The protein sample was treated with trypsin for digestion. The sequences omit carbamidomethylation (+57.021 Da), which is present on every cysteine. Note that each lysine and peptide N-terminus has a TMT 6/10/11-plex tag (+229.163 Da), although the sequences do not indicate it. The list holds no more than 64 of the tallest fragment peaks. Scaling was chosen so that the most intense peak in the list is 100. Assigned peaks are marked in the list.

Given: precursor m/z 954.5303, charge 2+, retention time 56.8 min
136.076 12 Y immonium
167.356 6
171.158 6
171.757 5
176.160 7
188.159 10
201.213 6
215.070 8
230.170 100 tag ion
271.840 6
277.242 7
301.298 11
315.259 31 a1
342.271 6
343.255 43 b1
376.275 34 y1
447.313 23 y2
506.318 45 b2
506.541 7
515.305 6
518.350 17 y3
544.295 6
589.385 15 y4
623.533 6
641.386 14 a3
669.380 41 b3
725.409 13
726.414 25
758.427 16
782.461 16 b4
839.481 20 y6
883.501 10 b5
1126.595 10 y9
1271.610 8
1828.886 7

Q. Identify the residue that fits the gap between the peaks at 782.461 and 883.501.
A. gap=101.040; residue=threonine (T); residue mass=101.048

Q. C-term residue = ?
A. K = lysine.

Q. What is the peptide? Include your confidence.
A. IYYITADSYAAAK - confident

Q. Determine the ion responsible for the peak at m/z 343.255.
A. The peak at m/z 343.255 is assigned to b1, which represents the first residue (I), charge 1+.